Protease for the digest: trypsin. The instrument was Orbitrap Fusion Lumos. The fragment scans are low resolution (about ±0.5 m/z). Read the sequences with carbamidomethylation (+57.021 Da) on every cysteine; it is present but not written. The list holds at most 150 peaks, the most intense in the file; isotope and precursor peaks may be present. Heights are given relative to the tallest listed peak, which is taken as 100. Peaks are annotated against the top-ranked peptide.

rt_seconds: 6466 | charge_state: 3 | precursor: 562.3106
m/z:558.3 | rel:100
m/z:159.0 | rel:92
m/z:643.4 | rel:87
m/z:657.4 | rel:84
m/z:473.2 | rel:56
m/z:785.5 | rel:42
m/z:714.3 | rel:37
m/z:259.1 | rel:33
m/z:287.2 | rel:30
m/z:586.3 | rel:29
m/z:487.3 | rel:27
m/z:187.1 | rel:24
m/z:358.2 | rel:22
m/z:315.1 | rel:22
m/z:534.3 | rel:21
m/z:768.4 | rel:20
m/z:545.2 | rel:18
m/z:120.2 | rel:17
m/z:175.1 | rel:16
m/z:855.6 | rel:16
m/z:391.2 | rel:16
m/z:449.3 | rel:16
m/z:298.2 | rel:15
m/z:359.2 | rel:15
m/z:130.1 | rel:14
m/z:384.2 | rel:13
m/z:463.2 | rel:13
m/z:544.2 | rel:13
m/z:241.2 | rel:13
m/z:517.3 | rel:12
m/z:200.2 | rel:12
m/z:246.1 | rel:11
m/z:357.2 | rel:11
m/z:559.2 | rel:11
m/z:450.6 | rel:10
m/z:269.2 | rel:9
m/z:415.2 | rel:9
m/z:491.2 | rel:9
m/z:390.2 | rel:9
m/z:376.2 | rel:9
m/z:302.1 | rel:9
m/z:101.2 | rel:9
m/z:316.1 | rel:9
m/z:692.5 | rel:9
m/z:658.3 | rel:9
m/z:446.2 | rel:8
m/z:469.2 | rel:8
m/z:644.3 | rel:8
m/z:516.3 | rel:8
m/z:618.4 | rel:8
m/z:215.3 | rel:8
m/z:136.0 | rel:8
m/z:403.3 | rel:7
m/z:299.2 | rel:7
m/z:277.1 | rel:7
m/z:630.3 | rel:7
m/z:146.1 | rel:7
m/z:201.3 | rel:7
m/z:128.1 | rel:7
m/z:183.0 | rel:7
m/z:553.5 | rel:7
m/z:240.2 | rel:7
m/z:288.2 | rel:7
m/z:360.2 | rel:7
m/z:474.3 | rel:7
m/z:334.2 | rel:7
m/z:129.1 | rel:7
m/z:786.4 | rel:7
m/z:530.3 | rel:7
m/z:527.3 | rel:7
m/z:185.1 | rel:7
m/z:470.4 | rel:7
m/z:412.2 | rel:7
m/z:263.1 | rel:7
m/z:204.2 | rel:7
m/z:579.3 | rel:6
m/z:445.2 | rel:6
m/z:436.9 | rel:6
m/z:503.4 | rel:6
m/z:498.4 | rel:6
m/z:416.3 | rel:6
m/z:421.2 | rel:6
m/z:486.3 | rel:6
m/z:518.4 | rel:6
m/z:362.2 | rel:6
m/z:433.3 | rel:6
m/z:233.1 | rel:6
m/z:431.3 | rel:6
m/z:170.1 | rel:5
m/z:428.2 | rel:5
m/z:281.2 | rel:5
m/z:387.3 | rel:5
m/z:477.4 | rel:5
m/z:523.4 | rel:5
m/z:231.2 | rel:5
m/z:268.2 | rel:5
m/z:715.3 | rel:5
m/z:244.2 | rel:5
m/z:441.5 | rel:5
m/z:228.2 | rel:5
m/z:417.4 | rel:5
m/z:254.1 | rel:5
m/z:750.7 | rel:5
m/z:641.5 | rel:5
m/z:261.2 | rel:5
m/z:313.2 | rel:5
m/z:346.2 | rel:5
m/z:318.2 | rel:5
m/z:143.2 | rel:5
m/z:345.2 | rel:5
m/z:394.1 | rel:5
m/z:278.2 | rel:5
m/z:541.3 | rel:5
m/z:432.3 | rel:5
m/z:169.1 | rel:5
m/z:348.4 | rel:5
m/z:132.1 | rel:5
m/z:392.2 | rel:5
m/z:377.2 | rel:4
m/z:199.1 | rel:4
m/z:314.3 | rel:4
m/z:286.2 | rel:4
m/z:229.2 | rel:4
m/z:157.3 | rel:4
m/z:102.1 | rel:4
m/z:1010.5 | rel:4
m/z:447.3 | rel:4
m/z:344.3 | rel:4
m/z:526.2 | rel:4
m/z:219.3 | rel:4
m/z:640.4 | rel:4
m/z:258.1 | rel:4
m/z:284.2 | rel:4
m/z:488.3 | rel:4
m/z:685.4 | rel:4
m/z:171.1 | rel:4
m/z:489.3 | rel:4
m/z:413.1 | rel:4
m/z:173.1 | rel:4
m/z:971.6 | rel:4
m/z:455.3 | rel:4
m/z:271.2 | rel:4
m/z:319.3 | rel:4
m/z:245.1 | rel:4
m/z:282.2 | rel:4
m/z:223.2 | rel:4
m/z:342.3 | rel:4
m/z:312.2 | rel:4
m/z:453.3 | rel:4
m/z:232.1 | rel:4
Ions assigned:
| m/z | ion |
|---|---|
| 132.1 | y1 |
| 302.1 | y3 |
| 558.3 | y5 |
| 714.3 | y6 |
| 785.5 | y7 |
| 657.4 | y13++ |
| 259.1 | b2 |
| 415.2 | b8++ |
| 450.6 | b9++ |
| 971.6 | b10 |
| 692.5 | b13++ |
| 241.2 | b2-H2O |
| 768.4 | y7-NH3 or b15-H2O++ |
| 559.2 | y5 iso1 |
| 715.3 | y6 iso1 |
| 786.4 | y7 iso1 |
Peptide call: EEIVASLSAARQQVAL
Probability: 40%
Close rivals: EAVNQVISLLDSGALR (10%)
Precursor neutral mass: 1683.910 Da